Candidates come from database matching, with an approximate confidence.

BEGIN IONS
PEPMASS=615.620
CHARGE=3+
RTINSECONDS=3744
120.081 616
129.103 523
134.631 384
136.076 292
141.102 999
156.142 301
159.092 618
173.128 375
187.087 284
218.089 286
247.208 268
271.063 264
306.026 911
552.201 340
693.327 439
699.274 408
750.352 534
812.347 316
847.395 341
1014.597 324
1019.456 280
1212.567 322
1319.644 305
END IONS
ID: [+42.0106]-DEAGHFLWPGFGENAR
Assignment confidence: weak, 40%
Also possible: none found
Precursor neutral mass: 1843.838 Da
Fragment matches:
693.327	y6
750.352	y7
847.395	y8
552.201	b5
699.274	b6
812.347	b7
120.081	imm F
159.092	imm W

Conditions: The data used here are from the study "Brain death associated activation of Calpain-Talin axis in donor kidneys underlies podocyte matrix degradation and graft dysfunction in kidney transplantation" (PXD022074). The sample analysed here came from Homo sapiens. Sample details: run type: fraction series; material: kidney cortex biopsy, pooled; fraction: gel slice 11. The protein sample was treated with trypsin for digestion. The mass spectrometer was Q Exactive HF.